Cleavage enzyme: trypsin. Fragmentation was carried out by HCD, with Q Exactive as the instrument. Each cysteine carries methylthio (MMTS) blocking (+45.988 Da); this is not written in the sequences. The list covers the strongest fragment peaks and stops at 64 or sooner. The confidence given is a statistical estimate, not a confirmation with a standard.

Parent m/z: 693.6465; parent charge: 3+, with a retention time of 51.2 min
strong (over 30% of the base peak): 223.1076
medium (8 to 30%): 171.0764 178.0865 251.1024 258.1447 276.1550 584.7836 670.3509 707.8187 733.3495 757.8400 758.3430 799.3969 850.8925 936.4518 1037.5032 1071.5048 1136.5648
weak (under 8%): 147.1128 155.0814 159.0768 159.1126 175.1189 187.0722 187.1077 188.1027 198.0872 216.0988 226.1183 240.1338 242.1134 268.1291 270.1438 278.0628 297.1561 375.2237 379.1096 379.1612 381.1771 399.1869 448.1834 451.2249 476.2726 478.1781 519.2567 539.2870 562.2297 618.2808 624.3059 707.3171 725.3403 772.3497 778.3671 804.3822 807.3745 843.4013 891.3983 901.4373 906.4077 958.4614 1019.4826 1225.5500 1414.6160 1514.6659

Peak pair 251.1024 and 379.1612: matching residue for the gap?
It works out to 128.0588, which fits glutamine (Q) (residue mass 128.0586).

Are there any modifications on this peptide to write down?
Nope.

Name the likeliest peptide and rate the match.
{"SYQSVTCQVTHEGHTVEK": "confident, 99%"}

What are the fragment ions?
{"147.1128": "y1", "159.0768": "int EG-CO", "159.1126": "int SV-CO", "187.0722": "int EG", "187.1077": "int SV", "188.1027": "int QS-CO", "198.0872": "int QS-H2O", "216.0988": "int QS", "223.1076": "a2", "251.1024": "b2", "258.1447": "y2-H2O", "276.1550": "y2", "278.0628": "int CQ", "375.2237": "y3", "379.1096": "int TCQ", "379.1612": "b3", "448.1834": "b4-H2O", "476.2726": "y4", "478.1781": "int VTCQ", "519.2567": "y9++", "624.3059": "y11-NH3++", "670.3509": "y6", "707.3171": "y12++", "707.8187": "y12++ isotope", "757.8400": "y13++", "758.3430": "y13++ isotope", "799.3969": "y7", "807.3745": "y14++", "850.8925": "y15++", "906.4077": "y16-NH3++", "936.4518": "y8", "1019.4826": "y9-H2O", "1037.5032": "y9", "1136.5648": "y10", "1514.6659": "y13"}

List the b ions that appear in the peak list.
b2 and b3.

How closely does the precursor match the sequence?
Theoretical m/z 693.6472; mass error -1.0 ppm.